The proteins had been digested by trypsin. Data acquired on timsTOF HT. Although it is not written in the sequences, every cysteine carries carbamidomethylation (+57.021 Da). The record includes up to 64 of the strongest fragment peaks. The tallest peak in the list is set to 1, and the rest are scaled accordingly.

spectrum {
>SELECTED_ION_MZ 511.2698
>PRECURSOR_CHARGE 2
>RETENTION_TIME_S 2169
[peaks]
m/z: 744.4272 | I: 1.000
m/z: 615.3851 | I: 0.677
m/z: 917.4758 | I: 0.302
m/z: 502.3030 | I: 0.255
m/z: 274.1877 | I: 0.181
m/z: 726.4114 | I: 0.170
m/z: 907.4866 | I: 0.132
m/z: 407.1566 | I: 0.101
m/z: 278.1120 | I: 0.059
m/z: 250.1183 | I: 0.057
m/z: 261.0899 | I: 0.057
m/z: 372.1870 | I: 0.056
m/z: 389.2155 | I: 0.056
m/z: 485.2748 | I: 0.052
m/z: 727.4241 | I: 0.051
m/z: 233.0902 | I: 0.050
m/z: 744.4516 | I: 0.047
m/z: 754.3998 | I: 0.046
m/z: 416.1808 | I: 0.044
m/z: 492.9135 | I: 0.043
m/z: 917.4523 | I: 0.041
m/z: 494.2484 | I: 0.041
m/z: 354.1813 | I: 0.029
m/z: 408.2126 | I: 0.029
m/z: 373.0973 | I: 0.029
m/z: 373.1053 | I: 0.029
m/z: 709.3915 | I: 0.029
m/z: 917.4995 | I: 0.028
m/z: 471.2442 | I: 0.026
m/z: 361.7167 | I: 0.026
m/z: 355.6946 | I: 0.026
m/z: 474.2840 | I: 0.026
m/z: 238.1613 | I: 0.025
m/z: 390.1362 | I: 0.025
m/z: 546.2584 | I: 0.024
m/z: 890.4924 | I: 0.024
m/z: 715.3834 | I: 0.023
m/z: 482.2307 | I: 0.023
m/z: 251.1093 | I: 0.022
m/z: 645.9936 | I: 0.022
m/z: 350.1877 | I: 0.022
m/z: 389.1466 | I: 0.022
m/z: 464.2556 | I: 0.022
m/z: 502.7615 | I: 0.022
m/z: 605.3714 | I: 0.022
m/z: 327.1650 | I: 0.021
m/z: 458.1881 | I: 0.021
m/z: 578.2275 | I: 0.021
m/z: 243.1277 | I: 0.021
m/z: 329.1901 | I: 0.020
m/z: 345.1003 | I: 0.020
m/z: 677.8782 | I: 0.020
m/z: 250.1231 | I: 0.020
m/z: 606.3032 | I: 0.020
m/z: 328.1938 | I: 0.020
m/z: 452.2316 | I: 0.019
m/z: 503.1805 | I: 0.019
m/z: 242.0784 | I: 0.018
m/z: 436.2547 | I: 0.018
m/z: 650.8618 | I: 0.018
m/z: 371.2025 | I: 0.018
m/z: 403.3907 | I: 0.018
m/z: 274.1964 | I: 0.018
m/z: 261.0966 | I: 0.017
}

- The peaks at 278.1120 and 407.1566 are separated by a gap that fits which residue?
  Observed difference: 129.0446. Matching residue: glutamate (E). Residue mass: 129.0426.

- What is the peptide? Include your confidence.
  {"NYELIDVR": "very high"}

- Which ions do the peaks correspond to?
  250.1183 is a(2)+, 261.0899 is b(2)-NH3+, 274.1877 is y(2)+, 278.1120 is b(2)+, 371.2025 is y(3)-H2O+, 372.1870 is y(3)-NH3+, 389.1466 is b(3)-H2O+, 389.2155 is y(3)+, 407.1566 is b(3)+, 471.2442 is internal ELID, 485.2748 is y(4)-NH3+, 502.3030 is y(4)+, 502.7615 is parent-NH3++, 615.3851 is y(5)+, 726.4114 is y(6)-H2O+, 744.4272 is y(6)+, 907.4866 is y(7)+

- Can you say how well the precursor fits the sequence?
  The computed m/z is 511.2693; the error is therefore +1.0 ppm.

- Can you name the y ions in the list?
  y2, y3, y4, y5, y6 and y7.

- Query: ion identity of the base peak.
  The annotation at m/z 744.4272 is y(6)+, which stands for the last 6 residues (ELIDVR), charge 1+.